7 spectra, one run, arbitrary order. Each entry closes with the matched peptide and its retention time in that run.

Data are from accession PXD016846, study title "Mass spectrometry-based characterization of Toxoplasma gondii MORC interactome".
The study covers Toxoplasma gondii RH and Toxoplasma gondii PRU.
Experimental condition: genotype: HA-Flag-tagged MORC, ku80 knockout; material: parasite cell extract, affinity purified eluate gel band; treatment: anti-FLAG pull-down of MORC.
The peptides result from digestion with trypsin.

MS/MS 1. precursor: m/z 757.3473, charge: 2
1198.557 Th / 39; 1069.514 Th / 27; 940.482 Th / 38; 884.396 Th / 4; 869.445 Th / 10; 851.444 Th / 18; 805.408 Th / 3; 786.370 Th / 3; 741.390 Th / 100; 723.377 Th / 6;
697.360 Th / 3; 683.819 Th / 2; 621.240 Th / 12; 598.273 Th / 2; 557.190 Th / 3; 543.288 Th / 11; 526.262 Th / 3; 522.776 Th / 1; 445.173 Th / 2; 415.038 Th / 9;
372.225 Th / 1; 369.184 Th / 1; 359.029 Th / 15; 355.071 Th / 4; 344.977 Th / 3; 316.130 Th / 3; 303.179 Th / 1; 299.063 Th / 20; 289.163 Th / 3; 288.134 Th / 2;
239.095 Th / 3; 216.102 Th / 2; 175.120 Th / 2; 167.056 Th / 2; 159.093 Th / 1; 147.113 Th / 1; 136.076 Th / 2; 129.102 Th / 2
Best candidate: WEEEAQPTPAAER
Certainty: high
Ion assignments: y1+ 175.12, y5+ 543.29, y7+ 741.39, y8+ 869.45, y9+ 940.48, y10+ 1069.51, y11+ 1198.56, b2+ 316.13, b3+ 445.17, y5-NH3+ 526.26, y7-H2O+ 723.38, y8-H2O+ 851.44, a2+ 288.13, imm(W) 159.09
RT: 13.3 min

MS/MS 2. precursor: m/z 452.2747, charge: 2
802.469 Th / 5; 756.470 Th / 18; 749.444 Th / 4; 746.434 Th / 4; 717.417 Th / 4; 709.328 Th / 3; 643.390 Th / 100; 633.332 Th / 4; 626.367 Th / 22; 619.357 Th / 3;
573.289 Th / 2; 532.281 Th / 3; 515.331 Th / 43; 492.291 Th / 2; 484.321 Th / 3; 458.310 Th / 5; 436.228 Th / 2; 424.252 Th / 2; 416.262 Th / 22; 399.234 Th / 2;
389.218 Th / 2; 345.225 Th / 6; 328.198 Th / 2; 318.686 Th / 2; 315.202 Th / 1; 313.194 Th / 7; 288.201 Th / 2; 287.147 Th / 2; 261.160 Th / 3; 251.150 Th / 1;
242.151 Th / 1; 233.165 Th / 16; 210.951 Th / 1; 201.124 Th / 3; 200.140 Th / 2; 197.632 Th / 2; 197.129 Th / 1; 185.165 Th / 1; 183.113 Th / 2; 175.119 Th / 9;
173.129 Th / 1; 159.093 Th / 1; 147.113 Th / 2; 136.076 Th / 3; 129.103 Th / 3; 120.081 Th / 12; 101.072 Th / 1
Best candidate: FLQVAGIR
Certainty: high
Ion assignments: y1+ 175.12, y2+ 288.20, y3+ 345.23, y4+ 416.26, y5+ 515.33, y6+ 643.39, y7+ 756.47, b2+ 261.16, b3+ 389.22, y3-NH3+ 328.20, y4-NH3+ 399.23, y6-NH3+ 626.37, a2+ 233.17, int. LQ 242.15, imm(Q) 101.07, imm(F) 120.08
RT: 17.5 min

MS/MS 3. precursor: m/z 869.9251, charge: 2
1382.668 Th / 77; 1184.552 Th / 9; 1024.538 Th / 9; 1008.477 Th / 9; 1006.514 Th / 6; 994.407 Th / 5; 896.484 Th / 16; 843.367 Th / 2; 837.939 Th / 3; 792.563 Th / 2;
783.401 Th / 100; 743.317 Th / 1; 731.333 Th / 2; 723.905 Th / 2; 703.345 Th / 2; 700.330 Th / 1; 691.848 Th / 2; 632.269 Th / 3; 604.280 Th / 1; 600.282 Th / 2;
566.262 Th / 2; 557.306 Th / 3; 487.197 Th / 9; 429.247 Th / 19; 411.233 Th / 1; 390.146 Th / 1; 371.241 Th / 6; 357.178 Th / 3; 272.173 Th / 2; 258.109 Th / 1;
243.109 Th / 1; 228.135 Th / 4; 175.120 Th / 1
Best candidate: VQEPTC(cam)QIPEADVPR
Certainty: high
Ion assignments: y1+ 175.12, y2+ 272.17, y3+ 371.24, y5+ 557.31, y7+ 783.40, y8+ 896.48, y9+ 1024.54, y12+ 1382.67, y12++ 691.85, b2+ 228.14, b3+ 357.18, b7+ 843.37, int. QE 258.11, int. TC(cam)Q 390.15, int. PTC(cam)Q 487.20, int. PTC(cam)QI 600.28
RT: 16.1 min

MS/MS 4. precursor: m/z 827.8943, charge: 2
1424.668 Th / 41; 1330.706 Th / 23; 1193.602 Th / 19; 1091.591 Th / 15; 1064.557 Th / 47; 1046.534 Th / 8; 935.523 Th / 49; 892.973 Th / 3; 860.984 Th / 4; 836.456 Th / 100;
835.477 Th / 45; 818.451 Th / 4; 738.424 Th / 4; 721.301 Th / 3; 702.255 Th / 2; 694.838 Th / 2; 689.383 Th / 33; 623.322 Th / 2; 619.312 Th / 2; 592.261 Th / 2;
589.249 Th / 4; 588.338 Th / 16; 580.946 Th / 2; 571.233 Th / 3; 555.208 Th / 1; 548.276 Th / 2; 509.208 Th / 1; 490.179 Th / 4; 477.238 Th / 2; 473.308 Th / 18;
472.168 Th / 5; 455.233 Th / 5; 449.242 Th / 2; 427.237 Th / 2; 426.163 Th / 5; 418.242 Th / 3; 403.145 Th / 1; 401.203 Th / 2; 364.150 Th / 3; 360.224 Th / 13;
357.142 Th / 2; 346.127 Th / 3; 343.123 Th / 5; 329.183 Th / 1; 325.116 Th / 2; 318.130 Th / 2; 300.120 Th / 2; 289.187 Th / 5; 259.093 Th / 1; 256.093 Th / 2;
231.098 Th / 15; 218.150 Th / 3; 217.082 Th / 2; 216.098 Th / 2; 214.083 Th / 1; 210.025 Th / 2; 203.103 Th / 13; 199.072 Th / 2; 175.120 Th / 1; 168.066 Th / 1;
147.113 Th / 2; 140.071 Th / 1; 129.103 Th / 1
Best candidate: TESGSEEVFTDIAAAK
Certainty: high
Ion assignments: y1+ 147.11, y2+ 218.15, y3+ 289.19, y4+ 360.22, y5+ 473.31, y6+ 588.34, y7+ 689.38, y8+ 836.46, y9+ 935.52, y10+ 1064.56, y11+ 1193.60, b2+ 231.10, b3+ 318.13, y1-H2O+ 129.10, b3-H2O+ 300.12, b4-H2O+ 357.14, b7-H2O+ 702.26, a2+ 203.10, int. ES-H2O 199.07, int. ES 217.08, int. EE 259.09, int. SEE 346.13, int. FTD 364.15, int. TDIA 401.20, int. GSEE 403.15, int. EVFT 477.24
RT: 18.8 min

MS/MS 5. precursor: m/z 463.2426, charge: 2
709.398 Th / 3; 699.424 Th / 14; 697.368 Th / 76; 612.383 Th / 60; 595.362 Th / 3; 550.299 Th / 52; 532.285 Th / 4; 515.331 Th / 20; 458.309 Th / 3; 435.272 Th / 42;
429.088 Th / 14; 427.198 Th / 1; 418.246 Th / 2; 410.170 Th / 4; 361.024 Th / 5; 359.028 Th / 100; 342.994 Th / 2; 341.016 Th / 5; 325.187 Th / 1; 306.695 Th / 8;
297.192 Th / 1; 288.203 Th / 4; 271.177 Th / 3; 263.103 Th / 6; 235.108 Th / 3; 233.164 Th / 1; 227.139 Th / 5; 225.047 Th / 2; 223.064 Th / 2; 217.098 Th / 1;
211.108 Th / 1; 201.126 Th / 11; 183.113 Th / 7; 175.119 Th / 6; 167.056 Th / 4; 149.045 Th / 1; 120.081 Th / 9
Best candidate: EVFDFIR
Certainty: high
Ion assignments: y1+ 175.12, y2+ 288.20, y3+ 435.27, y4+ 550.30, y5+ 697.37, y2-NH3+ 271.18, y3-NH3+ 418.25, y4-H2O+ 532.29, b2-H2O+ 211.11, a2+ 201.13, int. FD-CO 235.11, int. FD 263.10, int. FDF 410.17, imm(F) 120.08
RT: 20.9 min

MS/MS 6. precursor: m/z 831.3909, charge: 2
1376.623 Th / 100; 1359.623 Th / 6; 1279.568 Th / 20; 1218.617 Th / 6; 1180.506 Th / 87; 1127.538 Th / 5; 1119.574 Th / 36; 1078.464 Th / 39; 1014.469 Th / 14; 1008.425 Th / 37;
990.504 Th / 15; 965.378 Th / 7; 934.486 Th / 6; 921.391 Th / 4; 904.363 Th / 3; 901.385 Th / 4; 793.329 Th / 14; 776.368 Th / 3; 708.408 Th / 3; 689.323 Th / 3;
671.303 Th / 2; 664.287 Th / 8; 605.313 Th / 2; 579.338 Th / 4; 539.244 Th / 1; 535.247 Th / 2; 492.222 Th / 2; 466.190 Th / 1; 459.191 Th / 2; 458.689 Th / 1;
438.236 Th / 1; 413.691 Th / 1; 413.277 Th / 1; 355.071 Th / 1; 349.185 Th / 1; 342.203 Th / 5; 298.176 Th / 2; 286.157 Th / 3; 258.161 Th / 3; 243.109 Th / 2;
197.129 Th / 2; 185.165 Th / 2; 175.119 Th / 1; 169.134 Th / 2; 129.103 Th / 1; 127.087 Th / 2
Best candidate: VWPVTASQEEGESSR
Certainty: high
Ion assignments: y1+ 175.12, y3+ 349.19, y5+ 535.25, y6+ 664.29, y7+ 793.33, y8+ 921.39, y9+ 1008.43, y11+ 1180.51, y12+ 1279.57, y13+ 1376.62, b2+ 286.16, b10+ 1127.54, y8-NH3+ 904.36, y13-NH3+ 1359.62, a2+ 258.16, int. PV-CO 169.13, int. PV 197.13, int. PVT 298.18
RT: 15.8 min

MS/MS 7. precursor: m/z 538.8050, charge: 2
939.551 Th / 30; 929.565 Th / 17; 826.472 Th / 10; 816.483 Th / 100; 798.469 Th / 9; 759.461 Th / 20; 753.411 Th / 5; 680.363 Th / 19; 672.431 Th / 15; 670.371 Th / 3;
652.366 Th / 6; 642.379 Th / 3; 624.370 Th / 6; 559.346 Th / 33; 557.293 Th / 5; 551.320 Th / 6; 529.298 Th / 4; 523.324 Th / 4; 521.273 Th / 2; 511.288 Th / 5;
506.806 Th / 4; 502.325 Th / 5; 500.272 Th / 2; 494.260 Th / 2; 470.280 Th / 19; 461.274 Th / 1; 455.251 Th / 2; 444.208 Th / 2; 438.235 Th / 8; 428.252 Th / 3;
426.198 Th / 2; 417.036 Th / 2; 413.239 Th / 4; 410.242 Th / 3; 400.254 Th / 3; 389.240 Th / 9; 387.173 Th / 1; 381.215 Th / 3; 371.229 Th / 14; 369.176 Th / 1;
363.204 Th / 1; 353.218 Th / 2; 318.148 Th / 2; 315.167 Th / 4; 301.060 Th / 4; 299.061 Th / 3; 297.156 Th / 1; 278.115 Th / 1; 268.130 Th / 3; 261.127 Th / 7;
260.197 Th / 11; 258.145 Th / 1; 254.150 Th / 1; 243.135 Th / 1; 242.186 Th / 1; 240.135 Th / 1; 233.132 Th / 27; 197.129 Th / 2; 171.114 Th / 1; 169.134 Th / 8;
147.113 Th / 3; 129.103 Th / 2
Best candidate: M(ox)LGSLGIELK
Certainty: high
Ion assignments: y1+ 147.11, y2+ 260.20, y3+ 389.24, y4+ 502.33, y5+ 559.35, y6+ 672.43, y7+ 759.46, y8+ 816.48, y9+ 929.57, b2+ 261.13, b3+ 318.15, y1-H2O+ 129.10, y2-H2O+ 242.19, y3-H2O+ 371.23, y8-H2O+ 798.47, b2-CH4SO+ 197.13, b3-CH4SO+ 254.15, b4-H2O+ 387.17, b6-CH4SO+ 511.29, b7-CH4SO+ 624.37, b8-CH4SO+ 753.41, a2+ 233.13, precursor-CH4SO++ 506.81, int. LG 171.11, int. LGS-H2O 240.14, int. IE 243.14, int. LGS 258.15, int. GSLG 315.17, int. LGIE 413.24
RT: 19.0 min